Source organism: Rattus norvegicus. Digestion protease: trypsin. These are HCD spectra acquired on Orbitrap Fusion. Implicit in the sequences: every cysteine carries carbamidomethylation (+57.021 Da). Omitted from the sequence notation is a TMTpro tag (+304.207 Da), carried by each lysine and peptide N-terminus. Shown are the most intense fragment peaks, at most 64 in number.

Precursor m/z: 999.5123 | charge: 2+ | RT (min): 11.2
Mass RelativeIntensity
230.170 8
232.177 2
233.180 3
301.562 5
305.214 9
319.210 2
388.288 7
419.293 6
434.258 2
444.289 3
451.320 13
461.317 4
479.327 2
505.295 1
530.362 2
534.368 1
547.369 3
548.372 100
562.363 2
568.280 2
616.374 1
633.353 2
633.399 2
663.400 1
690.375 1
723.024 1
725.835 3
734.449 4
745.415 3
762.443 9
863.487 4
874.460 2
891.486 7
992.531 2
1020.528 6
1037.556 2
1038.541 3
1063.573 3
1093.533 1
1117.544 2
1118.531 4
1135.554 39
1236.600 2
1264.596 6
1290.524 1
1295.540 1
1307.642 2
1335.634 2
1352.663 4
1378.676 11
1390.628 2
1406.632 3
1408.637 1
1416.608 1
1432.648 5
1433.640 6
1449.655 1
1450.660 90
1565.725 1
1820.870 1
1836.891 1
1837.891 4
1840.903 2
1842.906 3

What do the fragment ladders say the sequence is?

The 2+ precursor ion, m/z 999.5123, has neutral mass 1997.010 Da.

y ions, from the C-terminus, starting at water plus a proton (19.018):
y1 451.320: +432.302 = K(+304.21)
y2 548.372: +97.052 = P
y3 663.400: +115.028 = D
y5 863.487: +200.087 = a gap consistent with A + E
y ion 1236.600: +373.113 = a stretch that the mass alone does not identify
Remainder from the last y ion to MH+: 761.42 = a stretch that the mass alone does not identify

b series (read from the N-terminus; start 1.007, a proton):
b1 461.317: +460.310 = R with the terminal +304.21
b2 562.363: +101.046 = T
b3 633.399: +71.036 = A
b4 762.443: +129.044 = E
b5 891.486: +129.043 = E
b6 1020.528: +129.042 = E
b7 1135.554: +115.026 = D
b8 1264.596: +129.042 = E
b9 1335.634: +71.038 = A
b10 1450.660: +115.026 = D
Delta mass, final b ion to full peptide (MH+ minus water): 529.35 = a gap consistent with K(+304.21) + P

The peptide in the match is RTAEEEDEADPK, at 1997.020 Da by calculation.

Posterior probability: 99%
Ions assigned: 548.37 [y2], 1450.66 [b10], 1135.55 [b7], 451.32 [y1], 762.44 [b4], 305.21 [whole tag], 891.49 [b5], 1264.60 [b8], 1433.64 [b10-NH3], 1020.53 [b6], 1432.65 [b10-H2O], 1118.53 [b7-NH3], 461.32 [b1], 863.49 [y5], 734.45 [a4], 725.84 [b10++], 745.42 [b4-NH3], 568.28 [b7++], 1335.63 [b9], 530.36 [y2-H2O], 992.53 [a6], 633.40 [b3], 1307.64 [a9], 1236.60 [y8], 562.36 [b2], 874.46 [b5-NH3], 1117.54 [b7-H2O], 534.37 [a2], 663.40 [y3], 616.37 [b3-NH3]